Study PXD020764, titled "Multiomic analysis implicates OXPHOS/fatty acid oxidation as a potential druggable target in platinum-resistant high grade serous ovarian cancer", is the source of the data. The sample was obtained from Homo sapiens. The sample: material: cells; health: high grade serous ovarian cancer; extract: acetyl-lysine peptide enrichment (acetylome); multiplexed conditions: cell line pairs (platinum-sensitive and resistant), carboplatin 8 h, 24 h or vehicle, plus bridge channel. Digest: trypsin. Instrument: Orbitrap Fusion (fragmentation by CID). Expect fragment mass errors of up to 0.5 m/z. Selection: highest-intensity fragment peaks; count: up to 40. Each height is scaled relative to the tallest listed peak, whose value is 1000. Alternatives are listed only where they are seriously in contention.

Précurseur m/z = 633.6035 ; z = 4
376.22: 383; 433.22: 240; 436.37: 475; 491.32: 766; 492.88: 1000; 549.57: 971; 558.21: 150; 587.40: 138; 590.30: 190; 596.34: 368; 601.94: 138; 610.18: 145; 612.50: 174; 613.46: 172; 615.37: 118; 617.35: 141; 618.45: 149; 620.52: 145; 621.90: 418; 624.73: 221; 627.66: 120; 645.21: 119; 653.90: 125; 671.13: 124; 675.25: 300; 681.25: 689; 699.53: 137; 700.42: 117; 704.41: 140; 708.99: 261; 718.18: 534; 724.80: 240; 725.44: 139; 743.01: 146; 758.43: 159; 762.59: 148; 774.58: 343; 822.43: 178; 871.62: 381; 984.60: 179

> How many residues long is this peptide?
19 amino acid residues.

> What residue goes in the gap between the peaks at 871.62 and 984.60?
That is a gap of 112.98, so it matches leucine or isoleucine (L/I) (residue mass 113.08).

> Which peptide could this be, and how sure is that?
(+229.16)-AGVK(+42.01)MILIQDGSQNTNVDK(+229.16)
Confidence in the match: 99%
Alternative assignments: none close

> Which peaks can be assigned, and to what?
- b7++, 492.88
- b8++, 549.57
- y2, 491.32
- y11++, 718.18
- b6++, 436.37
- y1, 376.22
- b6, 871.62
- y9++, 596.34
- y12++, 774.58
- y11-H2O++, 708.99
- y3, 590.30
- b7, 984.60
- b5, 758.43
- b12++, 743.01
- y4, 704.41
- b11++, 699.53
- y10++, 653.90
- b10++, 671.13